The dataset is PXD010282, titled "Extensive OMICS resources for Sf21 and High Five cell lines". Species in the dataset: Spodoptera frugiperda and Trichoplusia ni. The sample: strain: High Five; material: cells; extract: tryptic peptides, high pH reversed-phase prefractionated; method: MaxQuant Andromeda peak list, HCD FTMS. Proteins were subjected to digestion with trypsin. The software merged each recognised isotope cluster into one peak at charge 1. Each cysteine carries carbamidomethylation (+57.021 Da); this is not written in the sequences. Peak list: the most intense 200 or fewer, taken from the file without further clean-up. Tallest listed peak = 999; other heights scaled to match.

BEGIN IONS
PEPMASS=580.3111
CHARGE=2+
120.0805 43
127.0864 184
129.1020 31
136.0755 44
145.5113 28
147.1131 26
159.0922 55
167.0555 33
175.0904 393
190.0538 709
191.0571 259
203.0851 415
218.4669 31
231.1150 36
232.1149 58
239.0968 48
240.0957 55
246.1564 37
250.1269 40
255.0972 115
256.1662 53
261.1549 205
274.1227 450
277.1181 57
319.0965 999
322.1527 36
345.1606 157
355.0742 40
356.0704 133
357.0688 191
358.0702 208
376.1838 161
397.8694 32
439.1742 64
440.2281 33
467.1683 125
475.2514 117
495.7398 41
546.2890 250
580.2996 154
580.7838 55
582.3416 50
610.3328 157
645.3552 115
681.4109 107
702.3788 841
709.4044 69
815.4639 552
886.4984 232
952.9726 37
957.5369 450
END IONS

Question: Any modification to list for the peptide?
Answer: No, none.

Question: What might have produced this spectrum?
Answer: AMAALGVAVDGGK 99%

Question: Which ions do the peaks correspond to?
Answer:
  129.1020 y1-H2O
  147.1131 y1
  175.0904 a2
  203.0851 b2
  256.1662 int(AAL)
  261.1549 y3
  274.1227 b3
  345.1606 b4
  376.1838 y4
  475.2514 y5
  546.2890 y6
  645.3552 y7
  702.3788 y8
  815.4639 y9
  886.4984 y10
  957.5369 y11

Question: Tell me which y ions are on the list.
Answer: y1, y3, y4, y5, y6, y7, y8, y9, y10 and y11.